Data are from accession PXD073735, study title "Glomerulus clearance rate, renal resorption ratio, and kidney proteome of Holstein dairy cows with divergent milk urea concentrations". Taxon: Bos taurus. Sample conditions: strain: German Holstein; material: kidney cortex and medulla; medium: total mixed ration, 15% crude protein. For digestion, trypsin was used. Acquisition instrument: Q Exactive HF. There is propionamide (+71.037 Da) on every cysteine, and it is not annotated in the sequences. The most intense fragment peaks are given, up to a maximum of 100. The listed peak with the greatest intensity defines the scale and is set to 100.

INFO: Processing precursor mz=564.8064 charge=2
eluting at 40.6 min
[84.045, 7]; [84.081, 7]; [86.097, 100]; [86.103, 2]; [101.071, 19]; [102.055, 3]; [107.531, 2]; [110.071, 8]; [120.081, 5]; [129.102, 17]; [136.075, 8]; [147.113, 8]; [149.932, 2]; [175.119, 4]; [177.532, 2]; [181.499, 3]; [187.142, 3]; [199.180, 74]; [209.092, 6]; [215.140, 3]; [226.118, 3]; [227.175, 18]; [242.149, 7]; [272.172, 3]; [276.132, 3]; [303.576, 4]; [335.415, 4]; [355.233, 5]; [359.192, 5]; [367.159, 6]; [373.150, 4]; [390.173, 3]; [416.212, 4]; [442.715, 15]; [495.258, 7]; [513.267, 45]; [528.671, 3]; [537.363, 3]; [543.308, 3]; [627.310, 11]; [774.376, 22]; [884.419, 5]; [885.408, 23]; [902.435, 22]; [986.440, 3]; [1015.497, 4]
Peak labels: 147.113 is y1 +K, 359.192 is y3 +PD, 416.212 is y4 +G, 513.267 is y5 +P, 627.310 is y6 +N, 774.376 is y7 +F, 902.435 is y8 +Q, 227.175 is b2 +II, 355.233 is b3 +Q, 129.102 is y1-H2O, 495.258 is y5-H2O, 884.419 is y8-H2O, 885.408 is y8-NH3, 442.715 is y8-H2O^2+, 199.180 is a2, 242.149 is IQ internal, 276.132 is QF internal, 367.159 is PGPD internal, 84.045 is Imm-Q-NH3, 84.081 is Imm-K-NH3, 86.097 is Imm-L/I, 101.071 is Imm-Q, 120.081 is Imm-F
Leading candidate: IIQFNPGPDK [0.99]
Modifications: none; Theoretical neutral mass: 1127.5975 Da; Precursor mass error: +0.7 ppm; Share of listed intensity explained: 84%